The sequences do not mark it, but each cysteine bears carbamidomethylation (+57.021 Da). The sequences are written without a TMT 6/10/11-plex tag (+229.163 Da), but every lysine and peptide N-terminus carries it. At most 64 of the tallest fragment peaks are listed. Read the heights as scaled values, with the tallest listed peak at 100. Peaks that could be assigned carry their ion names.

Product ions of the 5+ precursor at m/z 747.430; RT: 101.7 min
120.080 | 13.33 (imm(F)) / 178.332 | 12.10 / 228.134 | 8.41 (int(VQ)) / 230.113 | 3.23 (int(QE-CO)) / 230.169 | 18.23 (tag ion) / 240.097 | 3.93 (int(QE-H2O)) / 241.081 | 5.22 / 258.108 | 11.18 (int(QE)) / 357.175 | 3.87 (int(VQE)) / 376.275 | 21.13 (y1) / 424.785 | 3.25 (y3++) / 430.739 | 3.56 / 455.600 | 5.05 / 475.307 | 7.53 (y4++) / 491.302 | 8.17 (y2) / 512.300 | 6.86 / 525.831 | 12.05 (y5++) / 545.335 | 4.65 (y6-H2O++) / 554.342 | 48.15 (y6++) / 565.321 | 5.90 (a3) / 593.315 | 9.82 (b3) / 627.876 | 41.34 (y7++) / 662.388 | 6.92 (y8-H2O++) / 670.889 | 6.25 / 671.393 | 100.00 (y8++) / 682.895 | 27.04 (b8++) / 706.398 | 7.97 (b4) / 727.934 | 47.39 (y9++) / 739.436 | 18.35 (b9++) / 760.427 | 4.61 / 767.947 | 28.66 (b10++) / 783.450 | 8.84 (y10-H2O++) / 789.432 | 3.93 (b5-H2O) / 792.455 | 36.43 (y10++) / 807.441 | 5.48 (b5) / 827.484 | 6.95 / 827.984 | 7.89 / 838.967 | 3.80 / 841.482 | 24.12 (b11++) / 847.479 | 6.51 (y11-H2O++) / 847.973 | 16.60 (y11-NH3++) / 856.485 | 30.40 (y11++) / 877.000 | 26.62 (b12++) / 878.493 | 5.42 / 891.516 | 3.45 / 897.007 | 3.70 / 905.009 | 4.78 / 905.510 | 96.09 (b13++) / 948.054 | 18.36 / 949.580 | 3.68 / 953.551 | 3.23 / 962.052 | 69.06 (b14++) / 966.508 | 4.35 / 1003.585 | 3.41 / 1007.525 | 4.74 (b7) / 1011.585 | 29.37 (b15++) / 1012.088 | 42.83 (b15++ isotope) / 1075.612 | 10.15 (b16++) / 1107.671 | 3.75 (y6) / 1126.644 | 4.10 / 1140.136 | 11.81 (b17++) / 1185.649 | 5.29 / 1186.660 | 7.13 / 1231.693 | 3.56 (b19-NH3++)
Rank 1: FSELTAEKLGFAGLVQEISFGTTKDK
Posterior probability: 0.99
Mods: only the fixed ones
Molecular formula: C160[13C]16H282N34[15N]4O49
Calculated mass: 3732.1161 Da
Share of listed intensity explained: 87%
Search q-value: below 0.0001
Measured neutral mass: 3732.114 Da
Residues whose order the peaks leave open: F1-E3, A6-E7

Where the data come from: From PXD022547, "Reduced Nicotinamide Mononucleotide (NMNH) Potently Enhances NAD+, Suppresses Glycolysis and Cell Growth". The sample under study is from Homo sapiens. The sample: material: cultured cells. The proteins were cleaved with trypsin. Instrument: Orbitrap Fusion Lumos (fragmentation by HCD).